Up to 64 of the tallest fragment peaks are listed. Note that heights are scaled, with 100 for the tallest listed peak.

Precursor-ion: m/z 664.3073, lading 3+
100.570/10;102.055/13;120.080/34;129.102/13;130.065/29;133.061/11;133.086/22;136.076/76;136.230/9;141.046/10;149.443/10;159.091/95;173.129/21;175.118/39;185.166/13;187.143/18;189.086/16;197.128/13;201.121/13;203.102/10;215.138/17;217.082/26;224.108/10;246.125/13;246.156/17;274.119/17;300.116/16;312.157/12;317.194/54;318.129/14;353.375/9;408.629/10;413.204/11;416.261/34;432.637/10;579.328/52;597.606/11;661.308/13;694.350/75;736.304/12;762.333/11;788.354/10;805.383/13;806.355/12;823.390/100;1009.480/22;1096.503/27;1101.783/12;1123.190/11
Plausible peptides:
#1 TDTLTEYASWEDYVAAR 99%
PTMs: none
Chemical formula: C88H127N21O32
Observed mass: 1989.900 Da
Residues the ladder does not order: T1-D2, L4-E6, Y7-A8
Ions assigned:
100.570/10 "?";102.055/13 "imm. E";120.080/34 "?";129.102/13 "?";130.065/29 "?";133.061/11 "?";133.086/22 "?";136.076/76 "imm. Y";136.230/9 "?";141.046/10 "?";149.443/10 "?";159.091/95 "imm. W";173.129/21 "?";175.118/39 "y1";185.166/13 "?";187.143/18 "internal-TL-28";189.086/16 "a2";197.128/13 "internal-TL-18";201.121/13 "?";203.102/10 "?";215.138/17 "internal-TL";217.082/26 "b2";224.108/10 "?";246.125/13 "internal-SW-28";246.156/17 "y2";274.119/17 "internal-SW";300.116/16 "b3-18";312.157/12 "?";317.194/54 "y3";318.129/14 "b3";353.375/9 "?";408.629/10 "?";413.204/11 "b4-18";416.261/34 "y4";432.637/10 "?";579.328/52 "y5";597.606/11 "?";661.308/13 "b6";694.350/75 "y6";736.304/12 "?";762.333/11 "?";788.354/10 "?";805.383/13 "y7-18";806.355/12 "b7-18";823.390/100 "y7";1009.480/22 "y8";1096.503/27 "y9";1101.783/12 "?";1123.190/11 "?"

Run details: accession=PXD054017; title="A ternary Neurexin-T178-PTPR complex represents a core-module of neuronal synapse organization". Organisms in this study: Mus musculus and Rattus norvegicus. Enzyme: trypsin.